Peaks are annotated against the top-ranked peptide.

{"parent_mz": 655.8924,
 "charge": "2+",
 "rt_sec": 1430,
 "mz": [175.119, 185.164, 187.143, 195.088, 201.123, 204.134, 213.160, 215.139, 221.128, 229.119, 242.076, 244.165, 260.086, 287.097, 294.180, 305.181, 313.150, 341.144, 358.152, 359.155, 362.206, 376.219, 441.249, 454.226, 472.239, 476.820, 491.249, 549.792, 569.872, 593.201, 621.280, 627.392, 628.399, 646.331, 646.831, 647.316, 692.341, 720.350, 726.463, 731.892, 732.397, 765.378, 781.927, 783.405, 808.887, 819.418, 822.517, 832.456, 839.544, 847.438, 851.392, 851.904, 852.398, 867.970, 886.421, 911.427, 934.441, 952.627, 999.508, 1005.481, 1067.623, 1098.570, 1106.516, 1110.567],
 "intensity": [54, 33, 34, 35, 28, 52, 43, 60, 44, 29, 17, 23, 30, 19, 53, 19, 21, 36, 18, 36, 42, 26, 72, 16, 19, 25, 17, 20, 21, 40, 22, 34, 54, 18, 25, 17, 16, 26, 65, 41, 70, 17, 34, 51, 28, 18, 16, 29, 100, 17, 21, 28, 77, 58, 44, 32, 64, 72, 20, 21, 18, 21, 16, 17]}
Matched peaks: b3-H2O = 242.076, y2 = 244.165, b3 = 260.086, b4-H2O = 341.144, b4 = 359.155, b5-H2O = 454.226, b5 = 472.239, y8++ = 476.820, y10++ = 569.872, y5 = 627.392, y6 = 726.463, y7-NH3 = 822.517, y7 = 839.544, y8 = 952.627, b10 = 1067.623
Candidates:
- GDSVIIVLRNPK 99%
PTMs: none
Calculated monoisotopic mass: 1309.7718 Da
Precursor mass error: -1.2 ppm
Explained intensity: 24%
Cleavages seen: 7 of 11
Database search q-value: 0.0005
Observed mass: 1309.770 Da

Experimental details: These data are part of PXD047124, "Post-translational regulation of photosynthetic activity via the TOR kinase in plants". Species of origin: Nicotiana benthamiana. Sample conditions: material: leaf. The digestion used trypsin. Instrument: Q Exactive (fragmentation by HCD).